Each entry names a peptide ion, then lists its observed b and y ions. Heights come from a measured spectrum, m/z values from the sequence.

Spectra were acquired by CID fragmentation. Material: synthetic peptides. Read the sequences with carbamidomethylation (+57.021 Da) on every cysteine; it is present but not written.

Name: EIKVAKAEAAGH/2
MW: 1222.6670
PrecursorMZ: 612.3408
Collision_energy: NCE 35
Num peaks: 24
213.10 14 y2
284.14 11 y3
342.18 3 y7(2+)
355.17 63 y4
371.23 11 b3
427.23 6 y9(2+)
435.26 3 b8(2+)
470.30 20 b4
484.22 9 y5
491.28 100 y10(2+)
506.30 3 b10(2+)
534.81 18 b11(2+)
541.33 14 b5
547.82 97 y11(2+)
555.25 43 y6
669.43 6 b6
683.35 22 y7
740.47 3 b7
754.38 66 y8
853.45 49 y9
869.51 8 b8
981.55 11 y10
1011.58 5 b10
1068.60 18 b11

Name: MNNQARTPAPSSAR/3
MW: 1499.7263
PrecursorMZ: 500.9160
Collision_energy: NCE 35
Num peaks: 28
175.12 1 y1
246.09 15 b2
259.14 38 y5(2+)
333.19 4 y3
343.19 22 y7(2+)
358.17 8 b6(2+)
360.13 4 b3
393.71 4 y8(2+)
408.69 19 b7(2+)
420.22 11 y4
457.22 11 b8(2+)
471.76 24 y9(2+)
488.19 11 b4
492.74 32 b9(2+)
507.28 15 y10(2+)
517.27 90 y5
541.26 2 b10(2+)
559.23 4 b5
571.31 31 y11(2+)
584.78 2 b11(2+)
588.31 10 y6
628.33 100 y12(2+)
663.81 2 b13(2+)
685.36 93 y7
715.33 2 b6
786.41 6 y8
816.38 11 b7
984.47 9 b9

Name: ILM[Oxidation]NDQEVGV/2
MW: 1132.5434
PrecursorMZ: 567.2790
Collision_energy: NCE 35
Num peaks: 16
175.11 21 y2
227.18 2 b2
274.18 11 y3
374.21 9 b3
403.22 21 y4
488.25 5 b4
531.28 16 y5
603.28 17 b5
646.30 2 y6
731.34 34 b6
760.35 14 y7
860.38 42 b7
907.38 6 y8
959.45 100 b8
1016.47 23 b9
1020.47 1 y9

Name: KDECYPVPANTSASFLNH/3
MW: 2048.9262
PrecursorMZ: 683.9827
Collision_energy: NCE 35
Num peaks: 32
270.12 2 y2
348.64 2 b5(2+)
383.20 4 y3
397.16 13 b6(2+)
438.71 2 y8(2+)
446.70 10 b7(2+)
495.22 4 b8(2+)
530.27 11 y4
531.25 7 y10(2+)
533.20 2 b4
579.78 100 y11(2+)
587.76 7 b10(2+)
617.30 19 y5
629.31 6 y12(2+)
638.29 27 b11(2+)
677.84 2 y13(2+)
696.27 16 b5
717.32 15 b13(2+)
759.37 2 y14(2+)
760.84 12 b14(2+)
775.37 19 y7
793.32 1 b6
834.37 7 b15(2+)
876.42 5 y8
890.91 6 b16(2+)
892.39 80 b7
947.94 3 b17(2+)
990.46 5 y9
1060.48 4 b9
1061.50 4 y10
1158.55 12 y11
1174.52 2 b10

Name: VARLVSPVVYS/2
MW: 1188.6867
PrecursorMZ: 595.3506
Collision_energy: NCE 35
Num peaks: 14
269.11 21 y2
270.19 2 b5(2+)
368.18 3 y3
411.76 3 b8(2+)
461.30 19 b9(2+)
539.37 15 b5
542.83 100 b10(2+)
545.82 2 y10(2+)
564.30 7 y5
626.40 8 b6
651.33 10 y6
822.52 15 b8
863.49 5 y8
921.59 55 b9

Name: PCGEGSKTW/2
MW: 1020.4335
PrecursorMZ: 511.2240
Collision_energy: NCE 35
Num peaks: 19
205.10 31 y1
258.09 50 b2
289.65 2 y5(2+)
306.14 54 y2
315.11 8 b3
358.66 4 b7(2+)
409.18 33 b8(2+)
434.24 10 y3
444.15 40 b4
462.70 21 y8(2+)
501.18 31 b5
521.27 4 y4
578.29 33 y5
588.21 10 b6
707.34 6 y6
716.30 100 b7
764.36 98 y7
817.35 25 b8
924.39 23 y8

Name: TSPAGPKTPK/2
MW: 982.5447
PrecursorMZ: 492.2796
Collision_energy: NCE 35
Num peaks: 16
147.11 1 y1
189.09 3 b2
244.17 3 y2
345.21 2 y3
349.71 1 y7(2+)
357.18 3 b4
398.24 100 y8(2+)
414.20 20 b5
441.76 5 y9(2+)
473.31 4 y4
511.25 6 b6
570.36 4 y5
627.38 5 y6
698.42 1 y7
740.39 3 b8
795.47 9 y8

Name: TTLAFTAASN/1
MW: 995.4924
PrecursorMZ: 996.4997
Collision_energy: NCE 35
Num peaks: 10
387.22 4 b4
463.21 19 y5
534.29 8 b5
610.28 21 y6
635.34 17 b6
681.32 17 y7
706.38 38 b7
777.41 71 b8
794.40 12 y8
864.45 100 b9

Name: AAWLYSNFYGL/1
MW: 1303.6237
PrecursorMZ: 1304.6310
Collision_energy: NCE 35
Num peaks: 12
442.24 4 b4
605.31 8 b5
613.30 7 y5
692.34 3 b6
700.33 10 y6
806.38 7 b7
863.39 12 y7
953.45 75 b8
976.48 11 y8
1116.51 97 b9
1162.56 21 y9
1173.54 100 b10

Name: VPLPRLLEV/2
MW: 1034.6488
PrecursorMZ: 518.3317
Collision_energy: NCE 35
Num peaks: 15
197.13 11 b2
247.13 3 y2
310.21 12 b3
395.27 4 b7(2+)
420.27 10 y7(2+)
459.79 37 b8(2+)
468.80 100 y8(2+)
473.30 6 y4
563.37 1 b5
676.45 2 b6
726.45 59 y6
789.53 15 b7
839.53 21 y7
918.58 9 b8
936.59 8 y8

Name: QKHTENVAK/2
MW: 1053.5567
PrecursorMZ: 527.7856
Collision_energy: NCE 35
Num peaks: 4
399.71 100 y7(2+)
431.26 14 y4
661.35 29 y6
798.41 100 y7

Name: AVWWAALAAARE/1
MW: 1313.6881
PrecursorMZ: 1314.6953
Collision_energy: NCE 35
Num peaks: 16
446.24 7 y4
517.27 8 y5
543.27 9 b4
614.31 21 b5
630.36 1 y6
685.35 52 b6
701.39 19 y7
772.43 8 y8
798.43 75 b7
869.47 49 b8
940.50 31 b9
958.51 19 y9
1011.54 11 b10
1144.59 17 y10
1167.64 100 b11
1243.66 4 y11

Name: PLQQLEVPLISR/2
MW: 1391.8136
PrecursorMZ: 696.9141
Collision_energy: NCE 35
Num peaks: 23
211.14 3 b2
262.15 7 y2
339.20 20 b3
342.72 1 y6(2+)
375.24 3 y3
467.26 16 b4
488.32 13 y4
527.82 2 y9(2+)
580.35 31 b5
585.37 100 y5
591.85 10 y10(2+)
648.39 3 y11(2+)
684.44 44 y6
709.39 14 b6
808.46 38 b7
813.48 82 y7
905.51 2 b8
926.57 45 y8
1018.59 3 b9
1054.63 37 y9
1131.68 9 b10
1182.68 9 y10
1218.71 3 b11

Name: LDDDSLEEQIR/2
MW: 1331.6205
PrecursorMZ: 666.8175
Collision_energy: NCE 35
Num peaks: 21
229.12 9 b2
288.20 14 y2
344.15 9 b3
416.26 32 y3
437.74 1 y7(2+)
459.17 24 b4
545.30 75 y4
546.20 31 b5
552.76 9 y9(2+)
610.28 4 y10(2+)
659.29 22 b6
674.35 100 y5
787.43 45 y6
788.33 35 b7
874.46 46 y7
917.37 14 b8
989.49 21 y8
1045.43 15 b9
1104.52 46 y9
1158.52 31 b10
1219.54 8 y10